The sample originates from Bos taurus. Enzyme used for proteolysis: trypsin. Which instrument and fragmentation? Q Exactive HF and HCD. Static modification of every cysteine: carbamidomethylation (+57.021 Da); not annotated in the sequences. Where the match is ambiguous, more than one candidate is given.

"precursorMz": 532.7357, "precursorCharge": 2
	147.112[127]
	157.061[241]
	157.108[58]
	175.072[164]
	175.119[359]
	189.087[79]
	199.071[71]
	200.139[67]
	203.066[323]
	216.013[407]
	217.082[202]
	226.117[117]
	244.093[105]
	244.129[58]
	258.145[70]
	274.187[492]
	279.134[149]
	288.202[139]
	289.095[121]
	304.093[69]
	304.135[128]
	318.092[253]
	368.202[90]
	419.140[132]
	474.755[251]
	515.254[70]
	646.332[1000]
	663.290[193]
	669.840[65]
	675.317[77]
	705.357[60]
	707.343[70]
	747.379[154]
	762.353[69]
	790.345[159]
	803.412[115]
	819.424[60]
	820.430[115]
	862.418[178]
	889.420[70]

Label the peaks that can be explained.
y2+: 279.134
y5+: 646.332
y6+: 747.379
b2+: 203.066
b3+: 318.092
b4+: 419.140
a2+: 175.072
internal PNR: 368.202

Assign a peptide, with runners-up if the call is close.
SDDTPNRPY, probability 0.95

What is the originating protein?
Secretogranin-2 (SCG2, P20616), residues 572 to 580.

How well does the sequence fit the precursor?
The deviation from the calculated m/z of 532.7358 is -0.2 ppm.

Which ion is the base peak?
The peak at m/z 646.332 comes from y5+, that is, the last 5 residues (PNRPY), charge 1+.

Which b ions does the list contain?
b2, b3 and b4.